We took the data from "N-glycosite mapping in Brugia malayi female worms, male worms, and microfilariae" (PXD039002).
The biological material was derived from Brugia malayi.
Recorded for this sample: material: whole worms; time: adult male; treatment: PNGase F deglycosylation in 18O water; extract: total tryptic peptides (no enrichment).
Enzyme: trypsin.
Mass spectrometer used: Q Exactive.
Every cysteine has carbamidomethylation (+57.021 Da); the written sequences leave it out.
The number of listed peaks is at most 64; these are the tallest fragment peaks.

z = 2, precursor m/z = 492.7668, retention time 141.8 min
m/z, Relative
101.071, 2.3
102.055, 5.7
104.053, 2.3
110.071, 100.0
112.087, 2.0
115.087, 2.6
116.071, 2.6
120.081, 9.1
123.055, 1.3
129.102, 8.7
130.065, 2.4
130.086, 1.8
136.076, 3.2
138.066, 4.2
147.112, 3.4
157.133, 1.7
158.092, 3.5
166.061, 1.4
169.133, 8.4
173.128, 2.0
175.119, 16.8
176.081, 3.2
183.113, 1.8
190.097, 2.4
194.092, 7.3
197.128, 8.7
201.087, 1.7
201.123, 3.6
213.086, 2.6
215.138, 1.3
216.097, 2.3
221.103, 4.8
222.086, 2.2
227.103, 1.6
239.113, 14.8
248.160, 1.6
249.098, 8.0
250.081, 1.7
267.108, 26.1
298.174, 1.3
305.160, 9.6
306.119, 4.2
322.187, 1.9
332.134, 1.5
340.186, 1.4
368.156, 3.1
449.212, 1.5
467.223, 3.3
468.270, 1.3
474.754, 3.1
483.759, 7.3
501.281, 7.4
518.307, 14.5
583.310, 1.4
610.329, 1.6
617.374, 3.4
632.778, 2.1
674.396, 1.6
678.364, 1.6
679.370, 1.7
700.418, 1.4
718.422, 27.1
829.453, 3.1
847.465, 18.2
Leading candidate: HETVPVFR (near certain, 99%)
Mods: none | Molecular formula: C45H69N13O12 | Theoretical neutral mass: 983.5189 Da | Precursor mass error: +0.2 ppm | Matched intensity: 77% | Cleavages seen: 6 of 7
Explained peaks: 102.06: immonium E, 110.07: immonium H, 112.09: immonium R-NH3, 120.08: immonium F, 158.09: y1-NH3, 169.13: int(VP-CO), 173.13: int(TV-CO), 175.12: y1, 183.11: int(TV-H2O), 197.13: int(VP), 201.12: int(TV), 239.11: a2, 249.10: b2-H2O, 267.11: b2, 298.17: int(TVP), 305.16: y2-NH3, 322.19: y2, 368.16: b3, 449.21: b4-H2O, 467.22: b4, 483.76: prec-H2O(2+), 501.28: y4-NH3, 518.31: y4, 617.37: y5, 700.42: y6-H2O, 718.42: y6, 829.45: y7-H2O, 847.47: y7